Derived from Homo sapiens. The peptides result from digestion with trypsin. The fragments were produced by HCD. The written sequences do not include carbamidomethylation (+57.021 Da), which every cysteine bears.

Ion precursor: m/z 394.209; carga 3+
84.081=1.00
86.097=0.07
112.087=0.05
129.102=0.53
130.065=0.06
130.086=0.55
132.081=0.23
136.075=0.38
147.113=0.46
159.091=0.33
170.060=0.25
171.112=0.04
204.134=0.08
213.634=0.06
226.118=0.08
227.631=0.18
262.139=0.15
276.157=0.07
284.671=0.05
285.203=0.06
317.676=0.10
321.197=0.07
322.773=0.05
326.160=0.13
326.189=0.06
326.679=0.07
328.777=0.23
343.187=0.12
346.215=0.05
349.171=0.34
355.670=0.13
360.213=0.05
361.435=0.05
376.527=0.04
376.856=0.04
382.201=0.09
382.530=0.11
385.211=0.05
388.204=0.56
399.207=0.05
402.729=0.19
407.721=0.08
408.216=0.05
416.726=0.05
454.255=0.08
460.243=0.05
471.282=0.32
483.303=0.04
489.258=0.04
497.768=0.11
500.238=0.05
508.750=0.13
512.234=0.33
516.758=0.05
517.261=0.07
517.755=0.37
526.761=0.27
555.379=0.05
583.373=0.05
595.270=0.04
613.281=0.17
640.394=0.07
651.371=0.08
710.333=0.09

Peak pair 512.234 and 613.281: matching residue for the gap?
The two peaks differ by 101.047; this matches threonine (T), residue mass 101.048.

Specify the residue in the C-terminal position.
Lysine [K].

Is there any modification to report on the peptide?
No, none to report.

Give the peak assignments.
147.11 y(1)
262.14 y(2)
349.17 y(3)
512.23 y(4)
613.28 y(5)
710.33 y(6)
355.67 y(6)++
497.77 y(8)++
343.19 b(2)
471.28 b(3)
284.67 b(4)++
416.73 b(6)++
460.24 b(7)++
517.76 b(8)++
129.10 y(1)-H2O
130.09 y(1)-NH3
595.27 y(5)-H2O
489.26 y(8)-NH3++
326.16 b(2)-NH3
454.26 b(3)-NH3
227.63 b(3)-NH3++
276.16 b(4)-NH3++
651.37 b(5)-H2O
326.19 b(5)-H2O++
326.68 b(5)-NH3++
407.72 b(6)-H2O++
408.22 b(6)-NH3++
508.75 b(8)-H2O++
388.20 precursor-H2O+++
285.20 int RK
483.30 int RKPT
84.08 imm(K-NH3)
112.09 imm(R-NH3)
136.08 imm(Y)
159.09 imm(W)

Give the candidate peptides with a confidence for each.
WRKPTYSDK - high